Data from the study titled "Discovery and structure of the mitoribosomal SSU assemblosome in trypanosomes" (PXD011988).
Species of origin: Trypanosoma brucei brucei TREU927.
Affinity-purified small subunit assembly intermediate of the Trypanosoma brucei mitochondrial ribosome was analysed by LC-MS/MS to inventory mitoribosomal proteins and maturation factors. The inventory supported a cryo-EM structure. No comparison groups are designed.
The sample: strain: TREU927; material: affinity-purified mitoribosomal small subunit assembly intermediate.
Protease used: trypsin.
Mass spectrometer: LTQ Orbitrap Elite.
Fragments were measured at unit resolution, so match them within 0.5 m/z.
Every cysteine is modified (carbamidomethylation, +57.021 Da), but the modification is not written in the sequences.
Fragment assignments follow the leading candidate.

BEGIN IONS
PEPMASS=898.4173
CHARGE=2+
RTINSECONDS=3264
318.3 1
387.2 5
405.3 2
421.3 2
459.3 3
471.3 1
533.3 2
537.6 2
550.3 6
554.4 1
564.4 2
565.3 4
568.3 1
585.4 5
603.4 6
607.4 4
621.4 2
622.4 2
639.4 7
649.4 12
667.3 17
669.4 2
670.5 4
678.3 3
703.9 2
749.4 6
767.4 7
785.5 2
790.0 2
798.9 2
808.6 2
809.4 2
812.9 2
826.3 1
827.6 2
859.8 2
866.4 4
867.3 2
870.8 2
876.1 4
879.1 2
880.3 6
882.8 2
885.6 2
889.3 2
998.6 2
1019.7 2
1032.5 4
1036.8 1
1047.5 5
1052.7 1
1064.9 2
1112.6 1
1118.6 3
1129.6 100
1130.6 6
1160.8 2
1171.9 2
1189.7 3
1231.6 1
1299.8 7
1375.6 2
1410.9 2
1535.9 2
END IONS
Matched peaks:
565.3,y9++
607.4,y4+
639.4,a6+
649.4,b6-H2O+
667.3,b6+
678.3,y5+
749.4,y6+
767.4,y13++
1032.5,y8+
1047.5,b9+
1118.6,b10+
1129.6,y9+
1130.6,y9+ 13C
1189.7,b11+
1299.8,y11+
1535.9,b13+
Sequence: YVSM[Oxidation]GLPPWAAWCNK
Probability: 0.99
Modifications: oxidation on M4 | Molecular formula: C83H118N20O21S2 | Calculated monoisotopic mass: 1794.8222 Da | Error: -1.2 ppm | Cleavages seen: 8 of 14 | Protein match: 39S ribosomal protein L28, mitochondrial (Tb06.4F7.280, Q586A2) | Protein's organism: Trypanosoma brucei | Measured neutral mass: 1794.820 Da | Order not fixed by the main ion series: Y1-V2, S3-M4, G5-L6, P8-W9, W12-C13, N14-K15